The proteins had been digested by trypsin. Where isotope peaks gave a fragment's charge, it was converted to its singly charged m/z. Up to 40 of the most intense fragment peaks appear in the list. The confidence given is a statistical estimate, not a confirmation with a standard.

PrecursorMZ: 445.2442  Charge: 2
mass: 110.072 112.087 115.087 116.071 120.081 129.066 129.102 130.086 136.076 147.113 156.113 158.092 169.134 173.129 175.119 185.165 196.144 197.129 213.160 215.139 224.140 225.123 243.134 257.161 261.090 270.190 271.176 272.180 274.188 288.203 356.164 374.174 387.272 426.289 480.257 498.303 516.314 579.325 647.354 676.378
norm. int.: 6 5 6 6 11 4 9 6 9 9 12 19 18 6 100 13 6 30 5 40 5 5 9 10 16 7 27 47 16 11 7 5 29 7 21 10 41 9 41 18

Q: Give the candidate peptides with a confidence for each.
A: ELMEIVR (high, 85%); or EIMEIVR (very low, 15%)
I/L variants: identical fragment masses.

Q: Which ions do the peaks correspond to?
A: Imm-R-17 (112.087); y1-17 (158.092); y1 (175.119); IV-28 internal (185.165); IV internal (213.160); a2 (215.139); b2-18 (225.123); b2 (243.134); y2-17 (257.161); ME internal (261.090); y2 (274.188); b3-18 (356.164); b3 (374.174); y3 (387.272); y4-18 (498.303); y4 (516.314); y5 (647.354)

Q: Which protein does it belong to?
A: peptidylprolyl isomerase (LOC118269677, A0A9R0F5N1, Spodoptera frugiperda), residues 759 to 765 (not unique: other genes encoding it, 4).

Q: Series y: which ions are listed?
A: y1, y2, y3, y4 and y5.

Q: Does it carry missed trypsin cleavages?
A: It has none.